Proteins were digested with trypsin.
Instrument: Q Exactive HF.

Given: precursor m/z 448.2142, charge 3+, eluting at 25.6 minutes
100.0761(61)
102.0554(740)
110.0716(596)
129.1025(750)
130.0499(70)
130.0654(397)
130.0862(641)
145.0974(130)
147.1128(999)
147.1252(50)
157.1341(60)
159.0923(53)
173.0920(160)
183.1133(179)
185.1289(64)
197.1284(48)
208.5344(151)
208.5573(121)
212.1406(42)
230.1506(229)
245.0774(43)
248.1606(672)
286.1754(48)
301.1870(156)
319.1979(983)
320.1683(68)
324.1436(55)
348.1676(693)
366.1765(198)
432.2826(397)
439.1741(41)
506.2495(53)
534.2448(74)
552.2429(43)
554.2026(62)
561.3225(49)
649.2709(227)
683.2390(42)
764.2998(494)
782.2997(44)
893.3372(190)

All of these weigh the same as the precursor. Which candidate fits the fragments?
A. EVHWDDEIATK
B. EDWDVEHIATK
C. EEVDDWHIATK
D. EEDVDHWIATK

Option A. b and y ions matched to peaks: 7 for A, 5 for B, 4 for C and 4 for D.

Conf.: 99%
Interpreted peaks: 147.1128 is y1+, 248.1606 is y2+, 319.1979 is y3+, 432.2826 is y4+, 561.3225 is y5+, 366.1765 is b3+, 782.2997 is b6+, 129.1025 is y1-H2O+, 130.0862 is y1-NH3+, 230.1506 is y2-H2O+, 301.1870 is y3-H2O+, 348.1676 is b3-H2O+, 534.2448 is b4-H2O+, 649.2709 is b5-H2O+, 764.2998 is b6-H2O+, 893.3372 is b7-H2O+, 102.0554 is a1+, 145.0974 is AT-CO internal, 157.1341 is IA-CO internal, 173.0920 is AT internal, 185.1289 is IA internal, 245.0774 is DE internal, 286.1754 is IAT internal, 324.1436 is HW internal, 439.1741 is HWD internal, 554.2026 is HWDD internal, 110.0716 is immonium H, 159.0923 is immonium W